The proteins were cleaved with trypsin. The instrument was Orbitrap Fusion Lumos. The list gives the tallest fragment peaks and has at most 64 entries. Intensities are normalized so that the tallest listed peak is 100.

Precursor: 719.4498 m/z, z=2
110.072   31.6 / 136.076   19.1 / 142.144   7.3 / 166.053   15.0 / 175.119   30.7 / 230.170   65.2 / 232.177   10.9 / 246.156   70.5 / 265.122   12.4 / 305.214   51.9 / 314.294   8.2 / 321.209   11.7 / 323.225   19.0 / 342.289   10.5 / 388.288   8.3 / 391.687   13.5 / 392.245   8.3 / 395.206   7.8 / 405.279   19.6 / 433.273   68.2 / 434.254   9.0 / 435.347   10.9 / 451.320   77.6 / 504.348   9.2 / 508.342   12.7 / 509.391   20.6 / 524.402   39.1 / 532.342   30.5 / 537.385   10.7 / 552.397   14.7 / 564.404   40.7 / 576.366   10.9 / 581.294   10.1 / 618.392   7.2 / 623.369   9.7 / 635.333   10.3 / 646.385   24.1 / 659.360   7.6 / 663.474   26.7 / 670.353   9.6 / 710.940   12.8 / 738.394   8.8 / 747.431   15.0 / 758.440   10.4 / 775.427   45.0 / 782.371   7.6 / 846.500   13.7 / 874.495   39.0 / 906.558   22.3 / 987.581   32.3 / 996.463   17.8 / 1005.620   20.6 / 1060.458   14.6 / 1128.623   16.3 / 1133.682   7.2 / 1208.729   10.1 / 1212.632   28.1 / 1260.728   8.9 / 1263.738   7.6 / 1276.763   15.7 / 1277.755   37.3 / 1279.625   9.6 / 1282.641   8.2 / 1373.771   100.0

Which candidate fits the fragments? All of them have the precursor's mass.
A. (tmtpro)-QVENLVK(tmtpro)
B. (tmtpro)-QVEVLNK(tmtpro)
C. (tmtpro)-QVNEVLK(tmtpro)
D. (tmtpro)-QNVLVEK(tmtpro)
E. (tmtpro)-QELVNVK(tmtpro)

(tmtpro)-QVNEVLK(tmtpro), candidate C.

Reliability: 99%
Annotated peaks: 451.320 -> y1 | 564.404 -> y2 | 663.474 -> y3 | 906.558 -> y5 | 1005.620 -> y6 | 433.273 -> b1 | 532.342 -> b2 | 646.385 -> b3 | 775.427 -> b4 | 874.495 -> b5 | 987.581 -> b6 | 405.279 -> a1 | 504.348 -> a2 | 618.392 -> a3 | 747.431 -> a4 | 846.500 -> a5 | 710.940 -> precursor-NH3(2+) | 305.214 -> intact tag